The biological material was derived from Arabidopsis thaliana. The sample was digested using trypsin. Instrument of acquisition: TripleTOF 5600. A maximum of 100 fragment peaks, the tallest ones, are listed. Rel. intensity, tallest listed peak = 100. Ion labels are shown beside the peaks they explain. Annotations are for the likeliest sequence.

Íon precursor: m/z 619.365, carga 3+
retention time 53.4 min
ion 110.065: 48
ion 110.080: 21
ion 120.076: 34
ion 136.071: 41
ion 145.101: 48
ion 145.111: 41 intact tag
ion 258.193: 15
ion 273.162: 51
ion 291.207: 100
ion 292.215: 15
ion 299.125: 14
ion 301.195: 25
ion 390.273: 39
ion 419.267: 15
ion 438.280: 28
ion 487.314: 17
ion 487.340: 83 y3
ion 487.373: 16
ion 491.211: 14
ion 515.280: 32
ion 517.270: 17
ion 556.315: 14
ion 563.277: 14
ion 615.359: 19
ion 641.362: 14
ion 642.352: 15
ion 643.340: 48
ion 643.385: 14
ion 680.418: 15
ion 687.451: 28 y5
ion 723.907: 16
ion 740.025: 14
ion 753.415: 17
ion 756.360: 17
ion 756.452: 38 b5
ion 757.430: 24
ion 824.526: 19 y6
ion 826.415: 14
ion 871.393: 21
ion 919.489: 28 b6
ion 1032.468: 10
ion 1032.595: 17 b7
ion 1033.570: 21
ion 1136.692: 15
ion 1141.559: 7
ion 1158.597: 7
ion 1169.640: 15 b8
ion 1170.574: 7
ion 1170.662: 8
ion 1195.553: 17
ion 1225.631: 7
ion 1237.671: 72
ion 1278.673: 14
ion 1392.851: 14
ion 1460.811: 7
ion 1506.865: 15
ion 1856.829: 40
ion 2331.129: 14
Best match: (itraq4)-QIEQIYLHSLPVK(itraq4) (confidence 90%)
Modified residues: an iTRAQ 4-plex tag on the N-terminus and an iTRAQ 4-plex tag on K13
Monoisotopic mass: 1855.0811 Da
Share of listed intensity explained: 19%
Bond coverage: 5 of 12
Precursor neutral mass: 1855.073 Da